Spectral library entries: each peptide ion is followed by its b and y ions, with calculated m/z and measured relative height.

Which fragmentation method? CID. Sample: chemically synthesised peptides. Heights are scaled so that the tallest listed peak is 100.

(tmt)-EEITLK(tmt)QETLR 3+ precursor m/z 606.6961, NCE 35
715.4188 100 b8++
765.9426 68 b9++
586.8682 53 b6++
822.4846 48 b10++
665.9164 40 y9++
389.2507 29 y3+
650.8975 24 b7++
730.4377 24 y10++
488.2554 23 b2+
702.3871 14 b4+
359.2128 13 b1+
502.3085 11 y6++
558.8505 11 y7++
646.3519 9 y5+
518.2933 7 y4+
175.1190 5 y1+
815.4712 4 b5+
1172.7291 3 b6+
1003.6097 2 y6+
323.6796 1 y5++

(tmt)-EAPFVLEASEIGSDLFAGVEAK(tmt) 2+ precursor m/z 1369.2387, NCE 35
1322.7153 100 y11+
1415.7620 57 b11+
1063.6349 54 y8+
1015.5662 53 b7+
1302.6779 51 b10+
1674.8424 48 b14+
1651.8740 43 y14+
1435.7994 41 y12+
1722.9111 41 y15+
1086.6033 34 b8+
1851.9537 33 y16+
773.4395 31 b5+
950.5508 28 y7+
1965.0378 27 y17+
886.5236 24 b6+
803.4824 23 y6+
1564.8420 22 y13+
1787.9265 21 b15+
732.4453 20 y5+
1265.6938 20 y10+
1934.9949 19 b16+
674.3711 18 b4+
1173.6353 18 b9+
447.3128 16 y2+
576.3555 14 y3+
1472.7834 12 b12+
430.2499 11 b2+
1178.6619 11 y9+
1106.0909 8 y19++
675.4238 6 y4+
1559.8154 6 b13+
1154.6173 5 y20++
527.3027 4 b3+
983.0225 4 y17++
1032.5568 4 y18++
1190.1359 4 y21++
782.9246 2 y13++

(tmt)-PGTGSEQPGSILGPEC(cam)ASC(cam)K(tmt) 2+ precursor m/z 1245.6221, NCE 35
1137.5229 100 y8+
886.4468 96 b7+
1604.7974 70 y13+
1353.7212 56 b12+
758.3882 45 b6+
1080.5016 45 y7+
1127.5530 34 b10+
1410.7427 22 b13+
854.4062 21 y5+
1363.6912 15 y10+
623.3384 14 y3+
629.3456 10 b5+
1040.5210 10 b9+
536.3064 9 y2+
694.3755 9 y4+
1250.6071 9 y9+
1450.7231 9 y11+
983.4488 8 y6+
1636.8380 8 b15+
1082.5143 7 y19++
485.2921 6 b3+
542.3136 6 b4+
1507.7446 6 y12+
376.2757 5 y1+
1732.8560 5 y14+
1796.8687 4 b16+
1867.9058 4 b17+
1954.9377 3 b18+
802.9023 2 y13++
1861.8986 2 y15+
1948.9305 2 y16+
384.2444 1 b2+

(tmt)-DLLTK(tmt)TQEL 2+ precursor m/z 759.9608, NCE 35
694.4135 100 b8++
629.8922 43 b7++
345.1971 24 b1+
948.5563 20 y6+
1174.7245 17 y8+
515.3391 16 b5++
565.8629 16 b6++
571.3653 16 b3+
458.2812 13 b2+
847.5087 11 y5+
1061.6404 11 y7+
672.4130 10 b4+
1029.6709 3 b5+
1130.7185 3 b6+

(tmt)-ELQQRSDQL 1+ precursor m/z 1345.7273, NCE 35
1086.5741 100 b7+
987.5218 20 y8+
1214.6327 9 b8+
728.4140 8 b4+
884.5151 5 b5+
600.3555 4 b3+
874.4377 3 y7+
971.5472 2 b6+
472.2969 1 b2+
618.3206 1 y5+
746.3792 1 y6+

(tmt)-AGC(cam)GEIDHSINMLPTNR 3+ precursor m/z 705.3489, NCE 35
487.2623 100 y4+
578.7664 100 b9++
814.3922 84 b13++
845.4298 74 y7+
932.4345 72 b7+
757.8501 63 b12++
535.2504 49 b8++
958.5139 47 y8+
600.3464 44 y5+
692.3298 44 b11++
1045.5459 42 y9+
591.8060 34 y10++
731.3868 26 y6+
817.4075 21 b6+
635.3084 16 b10++
575.2809 12 b4+
970.4638 12 b16++
649.3195 8 y11++
518.2595 7 b3+
1069.4934 6 b8+
301.2073 5 b1+
907.4196 5 y16++
358.2288 3 b2+
770.3828 3 y13++
1182.6049 3 y10+
366.1971 2 y6++
390.2096 2 y3+
523.2766 2 y9++
798.8936 2 y14++
878.9089 2 y15++
1297.6317 2 y11+
289.1619 1 y2+
862.9185 1 b14++
913.4423 1 b15++

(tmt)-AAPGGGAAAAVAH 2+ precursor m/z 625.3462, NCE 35
227.1139 100 y2+
1094.6156 100 b12+
1023.5784 83 b11+
372.2444 72 b2+
924.5101 72 b10+
301.2073 56 b1+
853.4730 56 b9+
326.1823 44 y3+
782.4358 39 b8+
878.4479 39 y11+
397.2194 33 y4+
475.2462 33 y12++
439.7276 28 y11++
583.3401 28 b5+
610.3307 28 y7+
468.2565 22 y5+
539.2936 22 y6+
711.3987 22 b7+
724.3737 22 y9+
526.3187 17 b4+
640.3616 17 b6+
949.4850 17 y12+
362.6905 11 y9++
469.2972 11 b3+
667.3522 6 y8+

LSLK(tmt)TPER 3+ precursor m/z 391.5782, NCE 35
336.2363 100 b4++
486.8056 81 y6++
401.2143 77 y3+
502.2620 68 y4+
499.8078 64 b7++
430.2636 57 y5++
530.3217 53 y7++
201.1234 32 b2+
175.1190 28 y1+
314.2074 21 b3+
435.2865 6 b6++
304.1616 4 y2+
251.6346 3 y4++

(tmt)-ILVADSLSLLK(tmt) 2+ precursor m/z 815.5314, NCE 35
741.4708 100 b5+
889.5920 82 y6+
1287.8085 65 y10+
1075.6560 63 y8+
555.4067 60 b3+
376.2757 58 y1+
456.3383 45 b2+
689.4759 42 y4+
1004.6190 42 y7+
1254.7871 38 b10+
343.2543 35 b1+
489.3598 35 y2+
626.4438 34 b4+
1028.6189 34 b8+
602.4438 28 y3+
1174.7245 20 y9+
802.5599 14 y5+
1141.7030 14 b9+
538.3317 12 y8++
828.5028 12 b6+
941.5869 12 b7+
445.2996 6 y6++
644.4079 6 y10++
401.7836 3 y5++
502.8131 3 y7++

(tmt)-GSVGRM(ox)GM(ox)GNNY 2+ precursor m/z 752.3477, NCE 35
661.8108 100 b11++
671.2454 75 y6+
445.7394 50 b7++
473.2921 50 b3+
686.4147 50 b5+
374.2237 25 b2+
604.7893 25 b10++
1031.4033 25 y9+

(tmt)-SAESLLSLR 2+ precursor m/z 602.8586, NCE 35
830.4821 100 b6+
717.3980 96 b5+
517.2819 75 b3+
688.4352 75 y6+
917.5141 59 b7+
888.5149 39 y8+
817.4778 23 y7+
1030.5981 21 b8+
317.2022 20 b1+
488.3191 18 y4+
388.2393 13 b2+
175.1190 11 y1+
375.2350 8 y3+
288.2030 7 y2+
604.3140 3 b4+